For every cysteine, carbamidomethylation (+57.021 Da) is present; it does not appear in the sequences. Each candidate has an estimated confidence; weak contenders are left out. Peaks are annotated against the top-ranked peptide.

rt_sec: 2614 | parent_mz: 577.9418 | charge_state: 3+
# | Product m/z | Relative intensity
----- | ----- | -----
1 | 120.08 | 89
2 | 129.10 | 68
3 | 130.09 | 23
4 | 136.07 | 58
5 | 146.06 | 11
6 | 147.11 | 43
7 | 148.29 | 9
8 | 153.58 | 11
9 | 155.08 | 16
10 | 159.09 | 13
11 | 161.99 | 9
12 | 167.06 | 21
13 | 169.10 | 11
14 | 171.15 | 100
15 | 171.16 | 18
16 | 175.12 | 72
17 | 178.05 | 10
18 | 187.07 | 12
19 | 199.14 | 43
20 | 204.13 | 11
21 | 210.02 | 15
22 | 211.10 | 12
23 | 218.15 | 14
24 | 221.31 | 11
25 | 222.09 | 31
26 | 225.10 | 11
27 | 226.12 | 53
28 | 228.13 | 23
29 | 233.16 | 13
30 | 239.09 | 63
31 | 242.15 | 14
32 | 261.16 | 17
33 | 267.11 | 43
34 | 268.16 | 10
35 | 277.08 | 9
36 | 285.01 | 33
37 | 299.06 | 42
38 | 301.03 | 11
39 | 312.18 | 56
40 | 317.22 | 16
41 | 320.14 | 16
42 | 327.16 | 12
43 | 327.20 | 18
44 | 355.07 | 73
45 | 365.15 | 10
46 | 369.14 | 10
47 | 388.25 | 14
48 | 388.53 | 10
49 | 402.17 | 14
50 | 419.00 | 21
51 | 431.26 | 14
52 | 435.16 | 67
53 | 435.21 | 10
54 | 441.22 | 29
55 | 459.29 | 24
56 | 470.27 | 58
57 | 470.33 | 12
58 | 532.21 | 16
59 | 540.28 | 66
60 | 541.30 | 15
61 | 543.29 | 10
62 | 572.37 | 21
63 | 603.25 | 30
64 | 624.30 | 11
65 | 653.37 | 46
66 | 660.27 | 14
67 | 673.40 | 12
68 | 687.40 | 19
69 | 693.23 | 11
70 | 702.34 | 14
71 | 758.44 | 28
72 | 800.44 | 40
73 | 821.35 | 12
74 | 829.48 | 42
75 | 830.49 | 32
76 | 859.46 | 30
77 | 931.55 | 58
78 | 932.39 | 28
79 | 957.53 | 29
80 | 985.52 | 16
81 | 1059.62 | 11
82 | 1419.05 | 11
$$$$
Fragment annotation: y1 (175.12); y2 (312.18); y3 (441.22); y4 (540.28); y5 (653.37); y6 (800.44); y8 (985.52); b3 (320.14); b4 (435.16); b5 (532.21); b6 (603.25); b7 (660.27); b10 (932.39); b8-18^2+ (365.15); a2 (155.08); internal PAG (226.12); imm F (120.08)
Peptide: (-17.03)-QAHDPAGSGQFLVEHR (firm)
Formula: C75H110N24O24
Calculated mass: 1730.8125 Da
Protein: histidine kinase (NITMOv2_0173, A0A0K2G6N9)
Position in protein: 488-503
Species: Nitrospira moscoviensis
Precursor neutral mass: 1730.804 Da
Order not shown by the fragments: Q1-H3, G9-Q10
Looks chimeric with: VVQAADLAAVAK [z=2] - y1 (147.11); b2 (199.14); y2 (218.15); y3 (317.22); b3 (327.20); y4 (388.25); y5 (459.29); y6 (572.37); y7 (687.40); y9 (829.48); y10 (957.53)

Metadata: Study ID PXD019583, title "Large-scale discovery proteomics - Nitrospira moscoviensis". Material from Nitrospira moscoviensis was analysed. Recorded for this sample: run type: fraction series; strain: M-1; genome: NZ_CP011801.1; material: cells; medium: NOB mineral salts medium with nitrite; setting: membrane bioreactor, steady state; extract: soluble protein fraction, high pH reversed-phase fractionated; fraction: high pH fraction 4. Protease for the digest: trypsin. Acquisition instrument: Q Exactive.